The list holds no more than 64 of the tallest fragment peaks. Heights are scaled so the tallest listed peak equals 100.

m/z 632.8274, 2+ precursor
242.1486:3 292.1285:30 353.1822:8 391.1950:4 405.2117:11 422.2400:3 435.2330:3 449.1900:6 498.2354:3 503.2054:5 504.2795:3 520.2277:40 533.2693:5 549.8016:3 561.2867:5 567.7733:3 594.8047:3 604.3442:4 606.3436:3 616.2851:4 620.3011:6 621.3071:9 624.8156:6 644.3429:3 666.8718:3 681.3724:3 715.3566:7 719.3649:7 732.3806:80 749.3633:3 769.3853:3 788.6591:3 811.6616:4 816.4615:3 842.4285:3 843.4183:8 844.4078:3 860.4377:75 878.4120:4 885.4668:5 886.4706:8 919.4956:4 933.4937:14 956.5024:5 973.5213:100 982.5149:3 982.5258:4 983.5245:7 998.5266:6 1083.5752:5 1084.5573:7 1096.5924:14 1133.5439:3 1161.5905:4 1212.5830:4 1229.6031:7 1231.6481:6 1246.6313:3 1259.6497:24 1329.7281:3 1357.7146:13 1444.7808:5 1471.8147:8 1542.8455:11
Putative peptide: YQLQVLANC[+57.0215]R
Probability correct: 0.99
Could also be: none
Modified residues: carbamidomethylation on C9
Molecular formula: C54H89N17O16S
Precursor error: +0.7 ppm
Bond coverage: 5 of 9
Protein's organism: Mus musculus
Neutral mass: 1263.640 Da
Residues whose order the peaks leave open: Y1-Q2, V5-L6, N8-R10
Interpreted peaks: y3 +NC[+57.0215]R (449.1900), y4 +A (520.2277), y6 +VL (732.3806), y7 +Q (860.4377), y8 +L (973.5213), b2 +YQ (292.1285), b3 +L (405.2117), b4 +Q (533.2693), b7 +VLA (816.4615), y4-NH3 (503.2054), y5-NH3 (616.2851), y6-NH3 (715.3566), y7-NH3 (843.4183), y8-NH3 (956.5024), y9-NH3 (1084.5573), internal QL (242.1486)

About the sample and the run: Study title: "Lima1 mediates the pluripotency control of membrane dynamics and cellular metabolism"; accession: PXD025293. The biological material was derived from Mus musculus. Experimental condition: treatment: proximity-dependent biotinylation of Lima1 interactors; extract: anti-biotin antibody enrichment of biotinylated peptides. Proteolytic enzyme: trypsin. Spectra from timsTOF Pro. Peaks come from MaxQuant's processed lists, in which most multiply charged fragments are given as 1+.